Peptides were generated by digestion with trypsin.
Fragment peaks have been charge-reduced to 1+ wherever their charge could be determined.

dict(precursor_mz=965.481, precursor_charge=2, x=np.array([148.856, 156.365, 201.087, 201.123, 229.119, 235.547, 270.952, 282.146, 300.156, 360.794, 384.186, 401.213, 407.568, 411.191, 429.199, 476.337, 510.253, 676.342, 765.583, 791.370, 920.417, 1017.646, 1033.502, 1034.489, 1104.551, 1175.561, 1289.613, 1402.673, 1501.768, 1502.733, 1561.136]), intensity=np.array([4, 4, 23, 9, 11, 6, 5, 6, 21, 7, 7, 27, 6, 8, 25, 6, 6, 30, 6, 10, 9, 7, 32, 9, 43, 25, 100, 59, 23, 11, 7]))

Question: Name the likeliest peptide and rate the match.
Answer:
* EVAEVINAALEDQFPER: 99%

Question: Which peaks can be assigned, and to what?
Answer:
401.213	y3
676.342	y5
791.370	y6
920.417	y7
1033.502	y8
1175.561	y10
1289.613	y11
1501.768	y13
229.119	b2
300.156	b3
429.199	b4
384.186	y3-NH3
282.146	b3-H2O
411.191	b4-H2O
510.253	b5-H2O
201.123	a2
201.087	int. AE

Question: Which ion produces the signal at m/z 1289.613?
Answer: That peak, m/z 1289.613, is y11: the last 11 residues (NAALEDQFPER), charge 1+.

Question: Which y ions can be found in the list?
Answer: y3, y5, y6, y7, y8, y10, y11 and y13.

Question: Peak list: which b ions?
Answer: b2, b3 and b4.

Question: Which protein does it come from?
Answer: ornithine decarboxylase (LOC113494295, A0A7E5VJA7, Trichoplusia ni), residues 246 to 262.